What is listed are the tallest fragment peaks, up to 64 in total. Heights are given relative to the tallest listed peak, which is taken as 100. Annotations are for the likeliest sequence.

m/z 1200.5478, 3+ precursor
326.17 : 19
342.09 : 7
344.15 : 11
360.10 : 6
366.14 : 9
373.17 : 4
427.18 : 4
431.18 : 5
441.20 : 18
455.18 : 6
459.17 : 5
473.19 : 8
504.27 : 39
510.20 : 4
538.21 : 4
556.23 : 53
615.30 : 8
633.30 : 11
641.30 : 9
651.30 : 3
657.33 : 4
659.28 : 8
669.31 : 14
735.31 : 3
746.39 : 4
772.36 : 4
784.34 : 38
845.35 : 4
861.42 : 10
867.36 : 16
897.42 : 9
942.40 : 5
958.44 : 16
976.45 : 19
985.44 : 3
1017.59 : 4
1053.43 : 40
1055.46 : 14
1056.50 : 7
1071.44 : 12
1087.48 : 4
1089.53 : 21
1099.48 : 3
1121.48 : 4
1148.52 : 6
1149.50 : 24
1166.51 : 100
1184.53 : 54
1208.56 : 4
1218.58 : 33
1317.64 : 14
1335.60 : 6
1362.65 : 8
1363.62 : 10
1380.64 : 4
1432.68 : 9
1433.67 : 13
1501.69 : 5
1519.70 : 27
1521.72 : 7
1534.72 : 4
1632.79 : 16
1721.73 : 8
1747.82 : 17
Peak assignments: {"y4": 504.27, "y5": 633.30, "y6": 746.39, "y7": 861.42, "y8": 976.45, "y9": 1089.53, "y10": 1218.58, "y11": 1317.64, "y12": 1432.68, "y13": 1519.70, "y14": 1632.79, "y15": 1747.82, "y21++": 1208.56, "b8": 942.40, "b9": 1071.44, "b10": 1184.53, "b11++": 641.30, "b12": 1380.64, "y5-H2O": 615.30, "y8-H2O": 958.44, "y13-H2O": 1501.69, "b4-H2O": 510.20, "b7-H2O": 867.36, "b9-H2O": 1053.43, "b10-H2O": 1166.51, "b12-H2O": 1362.65, "b12-NH3": 1363.62, "b15-H2O": 1721.73, "internal PVE": 326.17, "internal EDD-H2O": 342.09, "internal VED": 344.15, "internal EDD": 360.10, "internal EKD": 373.17, "internal DLSD": 431.18, "internal PVED": 441.20, "internal VEDD": 459.17, "internal EDDI": 473.19, "internal PVEDD": 556.23, "internal PVEDDI": 669.31}
Top candidate: EPWDGK[Carbamidomethyl]DGELPVEDDIDLSDVELDDLEKDEL [0.40]; EPWDGKD[Carbamidomethyl]GELPVEDDIDLSDVELDDLEKDEL [0.15]; [Carbamidomethyl]-EPWDGKDGELPVEDDIDLSDVELDDLEKDEL [0.10]
The site of the modification is ambiguous.

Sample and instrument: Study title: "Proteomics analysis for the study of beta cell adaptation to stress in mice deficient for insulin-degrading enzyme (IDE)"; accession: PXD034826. Sample organism: Mus musculus. Recorded for this sample: strain: NOD; material: pancreatic islets. Proteins were digested with trypsin. Instrument: timsTOF. Peaks come from MaxQuant's processed lists, in which most multiply charged fragments are given as 1+.